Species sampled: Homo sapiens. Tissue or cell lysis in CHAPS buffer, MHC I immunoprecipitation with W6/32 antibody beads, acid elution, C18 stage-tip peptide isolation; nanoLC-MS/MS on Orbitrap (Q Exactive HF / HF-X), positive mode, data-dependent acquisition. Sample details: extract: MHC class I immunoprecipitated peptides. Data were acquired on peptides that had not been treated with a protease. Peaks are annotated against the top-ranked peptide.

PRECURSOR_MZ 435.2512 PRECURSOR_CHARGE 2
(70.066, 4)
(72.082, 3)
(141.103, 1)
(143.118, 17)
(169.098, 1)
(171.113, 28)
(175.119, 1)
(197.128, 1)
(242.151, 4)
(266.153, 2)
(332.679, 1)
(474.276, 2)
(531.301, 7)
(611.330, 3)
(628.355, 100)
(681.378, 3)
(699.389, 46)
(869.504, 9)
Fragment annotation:
| m/z | ion |
|---|---|
| 175.119 | y1 |
| 474.276 | y4 |
| 531.301 | y5 |
| 266.153 | y5++ |
| 628.355 | y6 |
| 699.389 | y7 |
| 171.113 | b2 |
| 242.151 | b3 |
| 611.330 | y6-NH3 |
| 143.118 | a2 |
| 141.103 | internal AP-CO |
| 169.098 | internal AP |
| 70.066 | P immonium |
| 72.082 | V immonium |
Assignment: AVAPGNKGR (prob. 99%)
Matched intensity: 94%; Protein match: Ribosome quality control complex subunit TCF25 (TCF25, Q9BQ70); Position in protein: 88-96; Species: Homo sapiens; Order not fixed by the main ion series: A1-V2, N6-G8